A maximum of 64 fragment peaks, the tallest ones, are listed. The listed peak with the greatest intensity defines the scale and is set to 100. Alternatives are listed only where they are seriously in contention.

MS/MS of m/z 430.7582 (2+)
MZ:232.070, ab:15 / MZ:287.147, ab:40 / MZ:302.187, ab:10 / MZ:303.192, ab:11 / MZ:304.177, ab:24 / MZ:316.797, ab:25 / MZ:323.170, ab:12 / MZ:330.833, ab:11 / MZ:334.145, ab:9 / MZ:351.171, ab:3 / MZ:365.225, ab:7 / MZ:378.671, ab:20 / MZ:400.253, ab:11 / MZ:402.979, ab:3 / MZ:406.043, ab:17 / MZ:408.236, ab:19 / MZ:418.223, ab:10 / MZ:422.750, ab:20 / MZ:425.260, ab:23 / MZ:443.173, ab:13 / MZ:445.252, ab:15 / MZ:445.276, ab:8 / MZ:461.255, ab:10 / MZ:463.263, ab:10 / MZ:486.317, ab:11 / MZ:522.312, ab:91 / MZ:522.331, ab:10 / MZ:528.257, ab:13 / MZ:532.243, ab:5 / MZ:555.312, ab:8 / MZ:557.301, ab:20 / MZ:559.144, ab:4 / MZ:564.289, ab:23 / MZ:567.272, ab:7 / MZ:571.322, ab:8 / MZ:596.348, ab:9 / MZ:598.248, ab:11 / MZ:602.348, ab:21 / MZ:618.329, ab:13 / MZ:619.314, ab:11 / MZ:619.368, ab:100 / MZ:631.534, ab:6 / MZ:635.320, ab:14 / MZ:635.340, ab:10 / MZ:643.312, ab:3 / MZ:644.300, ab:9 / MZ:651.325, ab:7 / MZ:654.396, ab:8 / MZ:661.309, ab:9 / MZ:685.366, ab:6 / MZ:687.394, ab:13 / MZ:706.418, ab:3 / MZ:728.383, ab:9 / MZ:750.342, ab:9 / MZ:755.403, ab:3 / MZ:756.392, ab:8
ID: QLPPHLR
Conf.: 90%
Calculated monoisotopic mass: 859.5028 Da
Explained intensity: 33%
Cleavages seen: 3 of 6
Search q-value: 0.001
Source protein: Membrane fusion protein (MFP) family protein (rsaE, A0A0H3C6E1)
Organism: Caulobacter vibrioides
Precursor neutral mass: 859.502 Da
Stretches of unproven order: Q1-L2, H5-R7
Peak assignments: y(5) = 619.368, y(4) = 522.312, y(3) = 425.260, y(5)-NH3 = 602.348, y(3)-NH3 = 408.236, internal-LPPH = 445.252, b(5)-H2O = 555.312

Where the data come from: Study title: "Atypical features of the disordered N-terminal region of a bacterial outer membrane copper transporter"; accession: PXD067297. The sample is from Caulobacter vibrioides NA1000. Experimental condition: strain: NA1000; medium: PYE. enzyme=trypsin. MS instrument: timsTOF Pro.